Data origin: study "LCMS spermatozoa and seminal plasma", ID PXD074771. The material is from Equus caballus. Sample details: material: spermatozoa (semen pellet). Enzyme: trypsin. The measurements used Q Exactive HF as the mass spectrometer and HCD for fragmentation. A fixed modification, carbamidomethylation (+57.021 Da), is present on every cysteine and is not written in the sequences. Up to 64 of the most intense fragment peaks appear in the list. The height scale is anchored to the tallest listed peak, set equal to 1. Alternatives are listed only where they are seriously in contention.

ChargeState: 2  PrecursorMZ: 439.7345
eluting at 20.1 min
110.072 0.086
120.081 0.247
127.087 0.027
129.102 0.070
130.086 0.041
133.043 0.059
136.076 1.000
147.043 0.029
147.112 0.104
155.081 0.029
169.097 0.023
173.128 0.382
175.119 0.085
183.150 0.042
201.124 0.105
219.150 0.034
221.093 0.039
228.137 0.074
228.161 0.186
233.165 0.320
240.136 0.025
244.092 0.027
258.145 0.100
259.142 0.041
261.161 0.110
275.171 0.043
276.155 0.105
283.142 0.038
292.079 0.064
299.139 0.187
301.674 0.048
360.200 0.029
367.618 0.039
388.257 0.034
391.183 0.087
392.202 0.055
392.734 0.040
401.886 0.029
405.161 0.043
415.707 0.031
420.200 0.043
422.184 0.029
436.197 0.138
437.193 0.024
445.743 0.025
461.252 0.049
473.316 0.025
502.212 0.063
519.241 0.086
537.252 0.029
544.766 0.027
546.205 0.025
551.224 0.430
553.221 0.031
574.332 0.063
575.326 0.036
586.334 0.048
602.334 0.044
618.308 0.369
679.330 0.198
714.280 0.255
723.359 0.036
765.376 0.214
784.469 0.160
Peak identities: [(618.308, "y5"), (233.165, "a2"), (120.081, "imm. F"), (765.376, "y6"), (261.161, "b2"), (276.155, "y2"), (147.112, "y1"), (258.145, "y2-H2O"), (391.183, "y3"), (519.241, "y4"), (129.102, "y1-H2O"), (502.212, "y4-NH3"), (130.086, "y1-NH3")]
Candidate: LFVQDEK [near certain, 99%]
Mods: none | Molecular formula: C40H63N9O13 | Calculated mass: 877.4545 Da | Precursor error: -0.1 ppm | Share of listed intensity explained: 29% | Backbone bonds with an ion: 6 of 6 | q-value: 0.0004 | Measured neutral mass: 877.454 Da